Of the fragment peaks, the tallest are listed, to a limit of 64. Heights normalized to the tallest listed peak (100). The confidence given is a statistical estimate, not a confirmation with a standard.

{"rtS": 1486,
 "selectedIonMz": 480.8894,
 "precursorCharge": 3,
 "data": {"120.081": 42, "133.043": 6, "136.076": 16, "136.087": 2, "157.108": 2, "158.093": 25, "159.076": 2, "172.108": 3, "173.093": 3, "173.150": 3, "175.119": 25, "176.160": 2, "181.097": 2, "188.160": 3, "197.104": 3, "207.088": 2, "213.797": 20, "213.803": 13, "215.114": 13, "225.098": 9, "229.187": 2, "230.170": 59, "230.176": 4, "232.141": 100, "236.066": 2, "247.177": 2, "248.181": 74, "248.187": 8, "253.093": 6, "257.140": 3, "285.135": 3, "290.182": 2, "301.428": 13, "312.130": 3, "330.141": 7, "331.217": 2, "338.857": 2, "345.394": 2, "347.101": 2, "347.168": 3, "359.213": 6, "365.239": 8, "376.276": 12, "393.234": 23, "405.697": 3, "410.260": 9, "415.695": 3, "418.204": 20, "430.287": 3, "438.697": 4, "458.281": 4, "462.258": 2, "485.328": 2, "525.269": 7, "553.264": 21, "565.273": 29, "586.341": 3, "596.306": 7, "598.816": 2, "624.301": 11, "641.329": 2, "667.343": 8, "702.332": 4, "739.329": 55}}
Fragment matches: 175.12 (y1) | 232.14 (y2) | 347.17 (y3) | 418.20 (y4) | 565.27 (y5) | 702.33 (y6) | 393.23 (b1) | 553.26 (b2) | 624.30 (b3) | 739.33 (b4) | 438.70 (b5 2+) | 157.11 (y1-H2O) | 158.09 (y1-NH3) | 215.11 (y2-NH3) | 330.14 (y3-NH3) | 365.24 (a1) | 525.27 (a2) | 596.31 (a3) | 225.10 (int(DH-CO)) | 253.09 (int(DH)) | 257.14 (int(HF-CO)) | 285.14 (int(HF)) | 347.10 (int(C[Carbamidomethyl]AD)) | 120.08 (Imm-F) | 133.04 (Imm-C(cam)) | 136.08 (Imm-Y) | 230.17 (intact tag)
Suggested sequence: [TMT6plex]-YC[Carbamidomethyl]ADHFADGR
Reliability: very high
Other possibilities: none close
Theoretical neutral mass: 1439.6455 Da
Explained intensity: 68%
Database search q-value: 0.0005
Protein's organism: Mus musculus
Observed mass: 1439.646 Da
Order not shown by the fragments: none

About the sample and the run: Source organism: Mus musculus. Experimental condition: run type: fraction series; material: hippocampus; time: 12 months of age; extract: RIPA-insoluble fraction (8 M urea, 2% SDS); tmt mix: wild type and N40K transgenic; fraction: 32. Peptides were produced with trypsin as the protease. Acquisition details: instrument Q Exactive HF, fragmentation HCD.